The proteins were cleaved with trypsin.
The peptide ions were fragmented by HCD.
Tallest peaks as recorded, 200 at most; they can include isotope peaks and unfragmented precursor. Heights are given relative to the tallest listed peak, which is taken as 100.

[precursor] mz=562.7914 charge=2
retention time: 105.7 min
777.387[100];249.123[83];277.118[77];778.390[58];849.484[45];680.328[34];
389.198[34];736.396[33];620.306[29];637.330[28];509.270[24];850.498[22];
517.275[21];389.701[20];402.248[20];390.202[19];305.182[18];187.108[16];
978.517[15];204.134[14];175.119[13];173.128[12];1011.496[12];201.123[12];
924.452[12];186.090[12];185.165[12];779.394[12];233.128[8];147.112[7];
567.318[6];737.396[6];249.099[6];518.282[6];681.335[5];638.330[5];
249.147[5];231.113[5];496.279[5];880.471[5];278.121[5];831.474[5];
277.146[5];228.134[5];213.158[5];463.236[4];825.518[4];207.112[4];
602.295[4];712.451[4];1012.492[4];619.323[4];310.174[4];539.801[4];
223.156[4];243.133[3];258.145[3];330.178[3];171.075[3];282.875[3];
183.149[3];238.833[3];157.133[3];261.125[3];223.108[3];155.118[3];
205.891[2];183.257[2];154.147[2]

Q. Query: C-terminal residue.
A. R (arginine).

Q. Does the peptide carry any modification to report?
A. Negative.

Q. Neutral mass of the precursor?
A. 1123.568 Da [(m/z − 1.00728) × 2].

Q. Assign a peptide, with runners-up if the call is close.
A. LSFPYDNLR
Match probability: 0.99

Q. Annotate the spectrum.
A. {"173.128": "a2", "175.119": "y1", "201.123": "b2", "330.178": "b3-18", "389.198": "y6^2", "389.701": "y6^2 13C", "390.202": "y6^2 13C2", "402.248": "y3", "517.275": "y4", "518.282": "y4 13C", "680.328": "y5", "681.335": "y5 13C", "777.387": "y6", "778.390": "y6 13C", "779.394": "y6 13C2", "924.452": "y7", "1011.496": "y8", "1012.492": "y8 13C"}

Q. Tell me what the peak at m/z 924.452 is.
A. The peak at m/z 924.452 belongs to y7, i.e. the last 7 residues (FPYDNLR), charge 1+.

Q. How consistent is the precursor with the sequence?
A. Theory gives m/z 562.7904; the error is then +1.8 ppm.